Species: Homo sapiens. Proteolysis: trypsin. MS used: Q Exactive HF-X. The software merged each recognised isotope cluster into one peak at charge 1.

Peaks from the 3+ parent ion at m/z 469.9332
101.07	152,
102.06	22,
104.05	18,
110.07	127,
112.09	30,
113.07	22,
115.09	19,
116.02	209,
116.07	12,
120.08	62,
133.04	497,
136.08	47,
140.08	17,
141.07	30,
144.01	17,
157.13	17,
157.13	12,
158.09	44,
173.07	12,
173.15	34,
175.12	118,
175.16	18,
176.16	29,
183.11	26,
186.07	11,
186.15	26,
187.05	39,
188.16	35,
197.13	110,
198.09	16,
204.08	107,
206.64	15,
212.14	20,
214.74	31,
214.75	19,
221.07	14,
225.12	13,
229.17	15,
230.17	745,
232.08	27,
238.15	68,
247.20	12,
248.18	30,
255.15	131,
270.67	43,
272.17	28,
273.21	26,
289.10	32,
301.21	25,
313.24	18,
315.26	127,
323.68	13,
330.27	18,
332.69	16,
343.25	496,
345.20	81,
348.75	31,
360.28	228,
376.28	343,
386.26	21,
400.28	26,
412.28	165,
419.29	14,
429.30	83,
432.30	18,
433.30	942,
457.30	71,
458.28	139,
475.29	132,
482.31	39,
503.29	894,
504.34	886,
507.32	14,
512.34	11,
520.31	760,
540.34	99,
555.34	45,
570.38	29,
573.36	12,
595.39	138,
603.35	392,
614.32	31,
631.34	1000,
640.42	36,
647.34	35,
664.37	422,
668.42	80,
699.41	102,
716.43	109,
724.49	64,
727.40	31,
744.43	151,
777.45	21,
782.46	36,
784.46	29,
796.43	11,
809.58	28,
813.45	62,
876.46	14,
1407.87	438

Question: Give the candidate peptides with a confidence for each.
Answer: {"[TMT6plex]-LC[Carbamidomethyl]QLC[Carbamidomethyl]AGK[TMT6plex]": 0.99}

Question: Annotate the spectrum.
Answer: 101.07 -> Q immonium, 133.04 -> C(cam) immonium, 204.08 -> int(C[Carbamidomethyl]A-CO), 230.17 -> cleaved tag, 232.08 -> int(C[Carbamidomethyl]A), 289.10 -> int(C[Carbamidomethyl]Q), 315.26 -> a(1), 332.69 -> y(4)²⁺, 343.25 -> b(1), 376.28 -> y(1), 433.30 -> y(2), 475.29 -> a(2), 503.29 -> b(2), 504.34 -> y(3), 603.35 -> a(3), 614.32 -> b(3)-NH3, 631.34 -> b(3), 647.34 -> y(4)-NH3, 664.37 -> y(4), 716.43 -> a(4), 727.40 -> b(4)-NH3, 744.43 -> b(4), 777.45 -> y(5)

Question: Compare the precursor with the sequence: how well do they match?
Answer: Error -0.1 ppm vs. calculated m/z 469.9333.

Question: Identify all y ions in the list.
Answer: y1, y2, y3, y4 and y5.

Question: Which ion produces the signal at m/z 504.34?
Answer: What appears at m/z 504.34 is y(3), namely the last 3 residues (AGK), charge 1+.

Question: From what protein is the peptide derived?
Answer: Serotransferrin (TF, Q29443, Bos taurus), residues 188 to 195.